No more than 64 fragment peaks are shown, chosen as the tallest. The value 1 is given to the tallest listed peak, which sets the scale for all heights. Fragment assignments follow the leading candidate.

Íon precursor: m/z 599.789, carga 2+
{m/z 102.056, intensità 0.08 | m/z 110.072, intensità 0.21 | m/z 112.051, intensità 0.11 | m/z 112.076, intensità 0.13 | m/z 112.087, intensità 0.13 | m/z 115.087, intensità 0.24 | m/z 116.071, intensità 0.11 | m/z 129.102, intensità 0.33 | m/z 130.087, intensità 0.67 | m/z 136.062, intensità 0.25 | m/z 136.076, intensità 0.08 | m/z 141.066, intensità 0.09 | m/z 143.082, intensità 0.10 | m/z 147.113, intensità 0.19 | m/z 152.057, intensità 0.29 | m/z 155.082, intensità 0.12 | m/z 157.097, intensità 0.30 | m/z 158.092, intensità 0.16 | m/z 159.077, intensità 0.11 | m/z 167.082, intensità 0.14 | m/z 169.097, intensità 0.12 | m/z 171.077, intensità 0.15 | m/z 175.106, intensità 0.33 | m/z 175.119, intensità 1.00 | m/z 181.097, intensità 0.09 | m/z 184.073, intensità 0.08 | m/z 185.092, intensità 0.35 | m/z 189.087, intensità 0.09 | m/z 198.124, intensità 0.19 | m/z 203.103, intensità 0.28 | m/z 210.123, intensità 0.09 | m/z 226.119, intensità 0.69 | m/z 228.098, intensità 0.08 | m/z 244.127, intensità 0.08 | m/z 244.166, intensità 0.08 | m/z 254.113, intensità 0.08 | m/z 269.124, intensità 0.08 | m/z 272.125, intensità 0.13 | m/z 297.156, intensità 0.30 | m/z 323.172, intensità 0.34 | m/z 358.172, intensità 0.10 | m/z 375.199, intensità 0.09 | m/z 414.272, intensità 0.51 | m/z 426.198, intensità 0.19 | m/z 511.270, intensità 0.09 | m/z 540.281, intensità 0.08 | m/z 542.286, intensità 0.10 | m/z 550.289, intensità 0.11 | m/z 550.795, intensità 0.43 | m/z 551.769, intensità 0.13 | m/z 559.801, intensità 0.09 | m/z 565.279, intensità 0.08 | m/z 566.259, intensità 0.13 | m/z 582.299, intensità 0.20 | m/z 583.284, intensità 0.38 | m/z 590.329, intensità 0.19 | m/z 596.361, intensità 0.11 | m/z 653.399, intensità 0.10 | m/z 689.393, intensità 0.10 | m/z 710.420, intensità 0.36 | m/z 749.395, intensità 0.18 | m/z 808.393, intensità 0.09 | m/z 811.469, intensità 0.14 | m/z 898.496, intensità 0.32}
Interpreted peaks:
147.113 y1
414.272 y4
808.393 y8
203.103 b2
129.102 y1-H2O
130.087 y1-NH3
653.399 y7-H3PO4
710.420 y8-H3PO4
811.469 y9-H3PO4
898.496 y10-H3PO4
185.092 b2-H2O
272.125 b3-H2O
175.106 a2
550.795 p-H3PO4++
Peptide: TTSTGGLS(+79.97)PGLK [99%]
Mods: phosphorylation on S8
Monoisotopic mass: 1197.5642 Da
Explained intensity: 33%
Cleavages seen: 4 of 11
Protein match: Uncharacterized protein (NCU03458, Q1K4U3)
Species: Neurospora crassa
Observed mass: 1197.563 Da
Order not shown by the fragments: S3-T4, G5-S8, P9-L11

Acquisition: Biological source: Neurospora crassa. The sample: strain: FGSC 2489; genotype: wild type; medium: Vogel's salts, pre-grown on 2% sucrose; treatment: D-galacturonic acid + L-rhamnose; dose: 1 mM each; time: 2 minute; extract: IMAC phosphopeptide enrichment. Protease: trypsin. Data were collected on Q Exactive.